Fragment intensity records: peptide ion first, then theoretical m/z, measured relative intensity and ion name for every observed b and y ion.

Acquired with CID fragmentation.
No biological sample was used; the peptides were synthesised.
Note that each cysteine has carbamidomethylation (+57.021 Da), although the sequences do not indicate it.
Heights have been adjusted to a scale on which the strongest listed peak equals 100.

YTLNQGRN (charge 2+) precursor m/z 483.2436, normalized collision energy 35
265.118 ; intensité 27 (b2+)
289.162 ; intensité 3 (y2+)
294.646 ; intensité 1 (y5++)
346.183 ; intensité 30 (y3+)
351.188 ; intensité 17 (y6++)
378.202 ; intensité 2 (b3+)
401.712 ; intensité 8 (y7++)
417.217 ; intensité 9 (b7++)
474.242 ; intensité 100 (y4+)
492.245 ; intensité 4 (b4+)
588.285 ; intensité 56 (y5+)
620.304 ; intensité 9 (b5+)
677.325 ; intensité 1 (b6+)
701.369 ; intensité 80 (y6+)
802.417 ; intensité 9 (y7+)
833.426 ; intensité 11 (b7+)

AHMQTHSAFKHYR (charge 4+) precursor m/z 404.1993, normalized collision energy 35
159.085 ; intensité 1 (y3+++)
170.576 ; intensité 1 (b3++)
175.119 ; intensité 8 (y1+)
201.784 ; intensité 1 (y4+++)
209.103 ; intensité 41 (b2+)
234.605 ; intensité 1 (b4++)
236.108 ; intensité 1 (b6+++)
238.124 ; intensité 99 (y3++)
250.806 ; intensité 2 (y5+++)
265.118 ; intensité 1 (b7+++)
285.129 ; intensité 1 (b5++)
302.172 ; intensité 2 (y4++)
303.496 ; intensité 3 (y7+++)
338.182 ; intensité 31 (y2+)
340.144 ; intensité 15 (b3+)
349.182 ; intensité 6 (y8+++)
353.658 ; intensité 8 (b6++)
375.706 ; intensité 8 (y5++)
380.519 ; intensité 20 (b10+++)
382.865 ; intensité 7 (y9+++)
397.174 ; intensité 11 (b7++)
411.224 ; intensité 3 (y6++)
425.551 ; intensité 4 (y10+++)
426.205 ; intensité 5 (b11+++)
432.693 ; intensité 9 (b8++)
454.741 ; intensité 36 (y7++)
468.202 ; intensité 5 (b4+)
469.231 ; intensité 100 (y11+++)
475.241 ; intensité 45 (y3+)
480.559 ; intensité 9 (b12+++)
506.227 ; intensité 28 (b9++)
514.918 ; intensité 15 (y12+++)
523.270 ; intensité 13 (y8++)
569.250 ; intensité 3 (b5+)
570.274 ; intensité 31 (b10++)
573.794 ; intensité 25 (y9++)
603.336 ; intensité 2 (y4+)
637.823 ; intensité 9 (y10++)
638.804 ; intensité 3 (b11++)
703.343 ; intensité 1 (y11++)
706.309 ; intensité 1 (b6+)
720.336 ; intensité 1 (b12++)
750.405 ; intensité 1 (y5+)
771.873 ; intensité 1 (y12++)
793.341 ; intensité 1 (b7+)
821.442 ; intensité 1 (y6+)
864.378 ; intensité 3 (b8+)
908.474 ; intensité 1 (y7+)
1011.447 ; intensité 4 (b9+)

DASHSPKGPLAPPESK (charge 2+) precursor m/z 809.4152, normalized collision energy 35
234.145 ; intensité 1 (y2+)
363.187 ; intensité 1 (y3+)
411.162 ; intensité 7 (b4+)
448.248 ; intensité 1 (y9++)
460.240 ; intensité 7 (y4+)
495.754 ; intensité 1 (b10++)
498.194 ; intensité 18 (b5+)
512.295 ; intensité 1 (y10++)
531.272 ; intensité 1 (b11++)
557.293 ; intensité 87 (y5+)
560.822 ; intensité 1 (y11++)
579.799 ; intensité 3 (b12++)
595.247 ; intensité 1 (b6+)
604.338 ; intensité 1 (y12++)
628.325 ; intensité 11 (b13++)
628.330 ; intensité 11 (y6+)
672.867 ; intensité 9 (y13++)
692.846 ; intensité 12 (b14++)
716.383 ; intensité 8 (y14++)
723.342 ; intensité 6 (b7+)
736.362 ; intensité 24 (b15++)
741.414 ; intensité 1 (y7+)
751.902 ; intensité 31 (y15++)
780.363 ; intensité 5 (b8+)
838.467 ; intensité 6 (y8+)
877.416 ; intensité 2 (b9+)
895.488 ; intensité 18 (y9+)
990.500 ; intensité 10 (b10+)
1023.583 ; intensité 3 (y10+)
1061.537 ; intensité 100 (b11+)
1120.636 ; intensité 48 (y11+)
1158.590 ; intensité 4 (b12+)
1207.668 ; intensité 15 (y12+)
1255.643 ; intensité 1 (b13+)
1344.727 ; intensité 1 (y13+)
1384.686 ; intensité 8 (b14+)
1471.718 ; intensité 2 (b15+)